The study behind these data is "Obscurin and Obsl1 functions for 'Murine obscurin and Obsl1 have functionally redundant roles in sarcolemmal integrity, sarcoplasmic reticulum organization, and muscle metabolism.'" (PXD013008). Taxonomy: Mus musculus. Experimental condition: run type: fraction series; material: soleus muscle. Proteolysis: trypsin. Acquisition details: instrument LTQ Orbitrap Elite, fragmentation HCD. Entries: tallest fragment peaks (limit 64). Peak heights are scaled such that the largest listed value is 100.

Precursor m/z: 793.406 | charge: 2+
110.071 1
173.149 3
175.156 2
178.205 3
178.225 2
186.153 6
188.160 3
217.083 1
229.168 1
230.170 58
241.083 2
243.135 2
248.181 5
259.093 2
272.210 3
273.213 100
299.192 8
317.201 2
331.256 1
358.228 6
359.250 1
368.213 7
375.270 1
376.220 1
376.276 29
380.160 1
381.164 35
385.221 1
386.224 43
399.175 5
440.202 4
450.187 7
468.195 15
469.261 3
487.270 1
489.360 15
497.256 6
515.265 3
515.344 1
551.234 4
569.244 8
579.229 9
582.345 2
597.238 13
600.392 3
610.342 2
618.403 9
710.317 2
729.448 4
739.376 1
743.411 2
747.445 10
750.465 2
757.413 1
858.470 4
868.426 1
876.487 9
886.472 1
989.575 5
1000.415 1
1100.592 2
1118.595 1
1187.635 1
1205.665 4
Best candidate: [TMT6plex]-C[Trioxidation]SELEEELK[TMT6plex], strong, 90%
PTMs: a TMT 6/10/11-plex tag on the N-terminus, trioxidation on C1 and a TMT 6/10/11-plex tag on K9 | Share of listed intensity explained: 48% | Bonds covered: 8 of 8 | Protein: Tropomyosin alpha-3 chain (Tpm3, P21107) | Protein's organism: Mus musculus | Precursor neutral mass: 1584.797 Da | Order taken from the database: none
Peaks accounted for:
  230.170 intact tag
  359.250 y(1)-NH3
  376.276 y(1)
  381.164 b(1)
  440.202 a(2)
  450.187 b(2)-H2O
  468.195 b(2)
  489.360 y(2)
  569.244 a(3)
  579.229 b(3)-H2O
  597.238 b(3)
  600.392 y(3)-H2O
  618.403 y(3)
  710.317 b(4)
  747.445 y(4)
  858.470 y(5)-H2O
  876.487 y(5)
  989.575 y(6)
  1187.635 y(8)-H2O